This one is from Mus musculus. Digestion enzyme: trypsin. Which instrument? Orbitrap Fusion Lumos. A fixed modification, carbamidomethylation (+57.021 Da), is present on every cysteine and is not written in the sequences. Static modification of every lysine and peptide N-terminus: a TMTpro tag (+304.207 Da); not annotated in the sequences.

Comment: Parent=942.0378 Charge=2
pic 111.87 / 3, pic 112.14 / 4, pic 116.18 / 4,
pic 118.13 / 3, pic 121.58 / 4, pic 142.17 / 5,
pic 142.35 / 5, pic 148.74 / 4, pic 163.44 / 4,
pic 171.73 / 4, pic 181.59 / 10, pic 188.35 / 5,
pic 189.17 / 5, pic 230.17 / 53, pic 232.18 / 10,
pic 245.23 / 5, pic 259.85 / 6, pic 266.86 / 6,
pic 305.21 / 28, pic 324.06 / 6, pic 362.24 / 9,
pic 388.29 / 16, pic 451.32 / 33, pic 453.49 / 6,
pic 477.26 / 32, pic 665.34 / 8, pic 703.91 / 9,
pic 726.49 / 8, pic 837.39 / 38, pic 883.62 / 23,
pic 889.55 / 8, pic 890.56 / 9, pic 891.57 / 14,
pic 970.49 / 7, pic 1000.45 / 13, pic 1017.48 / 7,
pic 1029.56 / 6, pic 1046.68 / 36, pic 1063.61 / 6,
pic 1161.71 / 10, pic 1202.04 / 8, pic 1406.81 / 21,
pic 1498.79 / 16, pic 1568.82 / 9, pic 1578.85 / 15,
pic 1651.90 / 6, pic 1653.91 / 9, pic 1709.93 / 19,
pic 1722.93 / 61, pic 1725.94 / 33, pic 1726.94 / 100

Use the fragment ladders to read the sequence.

Precursor at m/z 942.0378 and 2+, hence neutral mass 1882.061 Da.

y series, C-terminal residue first, counted from water plus a proton (19.018):
y1 451.32: +432.30 = K(+304.21)
y2 883.62: +432.30 = K(+304.21)
y3 1046.68: +163.06 = Y
y4 1161.71: +115.03 = D
y? 1406.81: +245.10 = a gap (could be M + N, in either order)
Last y ion to MH+: 476.26 = a gap (could be D + G, after taking off the terminal +304.21, in either order)

b ladder, starting at 1.007 for a proton, read from the N-terminus:
b1 362.24: +361.23 = G with the terminal +304.21
b2 477.26: +115.02 = D
b4 665.34: +188.08 = a gap (could be G + M, or S + T, in either order)
b6 837.39: +172.05 = a gap (could be D + G, in either order)
b7 1000.45: +163.06 = Y
Spacing between the final b ion and MH+ minus water: 864.61 = tentatively K(+304.21) + K(+304.21)

Given the precursor mass, the b ion at 665.34 and the y ion at 1161.71 break bonds that are 57.03 apart: G

Reading, N- to C-terminus: GD(188.08 Da)GDYKK (unresolved stretches are given as masses).

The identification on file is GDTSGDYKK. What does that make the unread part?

188.08: TS, 188.080 by calculation
Total: 1882.062 Da calculated, 1882.061 Da from the precursor.

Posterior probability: 0.99
Fragment annotation: 305.21 = intact tag | 362.24 = b(1) | 451.32 = y(1) | 477.26 = b(2) | 665.34 = b(4) | 703.91 = y(7)++ | 837.39 = b(6) | 883.62 = y(2) | 1000.45 = b(7) | 1046.68 = y(3) | 1161.71 = y(4) | 1406.81 = y(7)